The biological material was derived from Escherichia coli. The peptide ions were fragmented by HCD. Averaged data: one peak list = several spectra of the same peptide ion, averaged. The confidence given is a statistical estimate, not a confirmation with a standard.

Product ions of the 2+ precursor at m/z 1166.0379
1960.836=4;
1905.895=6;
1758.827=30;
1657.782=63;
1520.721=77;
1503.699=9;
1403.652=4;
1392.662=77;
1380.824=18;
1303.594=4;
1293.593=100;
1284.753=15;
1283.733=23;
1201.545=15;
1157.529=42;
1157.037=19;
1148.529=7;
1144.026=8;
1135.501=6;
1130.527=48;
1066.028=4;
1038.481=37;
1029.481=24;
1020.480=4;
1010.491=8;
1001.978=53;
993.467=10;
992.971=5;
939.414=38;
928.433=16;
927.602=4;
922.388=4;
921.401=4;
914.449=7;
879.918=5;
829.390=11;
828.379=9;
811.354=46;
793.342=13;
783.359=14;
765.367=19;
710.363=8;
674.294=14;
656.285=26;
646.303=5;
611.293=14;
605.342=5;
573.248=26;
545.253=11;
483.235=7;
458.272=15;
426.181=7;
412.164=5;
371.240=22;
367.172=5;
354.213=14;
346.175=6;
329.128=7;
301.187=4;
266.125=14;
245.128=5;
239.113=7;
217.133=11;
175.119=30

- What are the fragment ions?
  y1+ (175.119), PF-CO internal (217.133), TH internal (239.113), PF internal (245.128), HQ internal (266.125), b3+ (329.128), PFT internal (346.175), y3-NH3+ (354.213), THQ internal (367.172), y3+ (371.240), b4+ (426.181), y4+ (458.272), PFTH internal (483.235), a5+ (545.253), b5+ (573.248), y5+ (605.342), PFTHQ internal (611.293), a6+ (646.303), b6-H2O+ (656.285), b6+ (674.294), PFTHQV internal (710.363), y6+ (765.367), a7+ (783.359), b7-H2O+ (793.342), b7+ (811.354), y13++ (829.390), y14++ (879.918), b8-H2O+ (921.401), b8-NH3+ (922.388), y7+ (928.433), b8+ (939.414), y16-H2O++ (992.971), y16-NH3++ (993.467), y16++ (1001.978), a9+ (1010.491), b9-H2O+ (1020.480), y8+ (1029.481), b9+ (1038.481), y17++ (1066.028), y9+ (1130.527), p-H2O++ (1157.037), p-NH3++ (1157.529), b10+ (1201.545), y10+ (1293.593), y11+ (1392.662), b12+ (1403.652), y12-NH3+ (1503.699), y12+ (1520.721), y13+ (1657.782), y14+ (1758.827), y15+ (1905.895), b16+ (1960.836)

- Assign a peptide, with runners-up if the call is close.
  * C(pyrocam)GKPFTHQVYTTYC(cam)FSPVR 0.99

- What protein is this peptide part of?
  Large ribosomal RNA subunit accumulation protein YceD (yceD, P0AB28), residues 76 to 94.

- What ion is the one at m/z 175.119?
  Peak m/z 175.119 -> y1+: the last residue (R), charge 1+.

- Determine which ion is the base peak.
  m/z 1293.593 is due to y10+, that is, the last 10 residues (YTTYCFSPVR), charge 1+.

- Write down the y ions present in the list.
  y1, y3, y4, y5, y6, y7, y8, y9, y10, y11, y12, y13, y14, y15, y16 and y17.